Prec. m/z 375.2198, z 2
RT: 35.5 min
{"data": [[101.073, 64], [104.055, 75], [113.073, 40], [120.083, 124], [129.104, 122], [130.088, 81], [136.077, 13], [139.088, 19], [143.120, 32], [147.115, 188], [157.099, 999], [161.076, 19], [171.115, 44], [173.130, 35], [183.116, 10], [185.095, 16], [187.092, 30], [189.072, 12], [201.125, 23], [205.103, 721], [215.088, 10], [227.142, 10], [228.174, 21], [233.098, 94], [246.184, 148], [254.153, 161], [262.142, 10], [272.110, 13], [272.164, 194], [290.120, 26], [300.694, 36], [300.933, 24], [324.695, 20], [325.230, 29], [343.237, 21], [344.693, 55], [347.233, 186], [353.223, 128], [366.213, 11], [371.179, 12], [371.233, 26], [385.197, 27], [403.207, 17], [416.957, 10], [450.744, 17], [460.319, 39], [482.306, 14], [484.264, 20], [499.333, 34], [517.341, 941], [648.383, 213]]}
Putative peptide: TMGITVK - 0.99
Modified residues: none
Formula: C32H60N8O10S
Calculated monoisotopic mass: 748.4153 Da
Error: +13.0 ppm
Intensity explained: 68%
Backbone bonds with an ion: 6 of 6
Residues the ladder does not order: none
Matched peaks: 104.055 is immonium M; 129.104 is y(1)-H2O; 130.088 is y(1)-NH3; 143.120 is internal GI-CO; 147.115 is y(1); 161.076 is internal MG-CO; 171.115 is internal GI; 173.130 is internal TV-CO; 183.116 is internal TV-H2O; 189.072 is internal MG; 201.125 is internal TV; 205.103 is a(2); 215.088 is b(2)-H2O; 228.174 is y(2)-H2O; 233.098 is b(2); 246.184 is y(2); 254.153 is internal GIT-H2O; 272.110 is b(3)-H2O; 272.164 is internal GIT; 290.120 is b(3); 324.695 is y(6)^2; 347.233 is y(3); 366.213 is precursor-H2O^2; 371.233 is internal GITV; 385.197 is b(4)-H2O; 403.207 is b(4); 460.319 is y(4); 499.333 is y(5)-H2O; 517.341 is y(5); 648.383 is y(6)

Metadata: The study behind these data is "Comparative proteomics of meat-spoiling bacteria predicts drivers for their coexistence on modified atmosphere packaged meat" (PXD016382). Sample conditions: material: bacterial cells; medium: meat simulation medium; time: exponential growth phase. The enzyme used for digestion was trypsin. Fragment spectra were generated by HCD and measured on Q Exactive HF-X.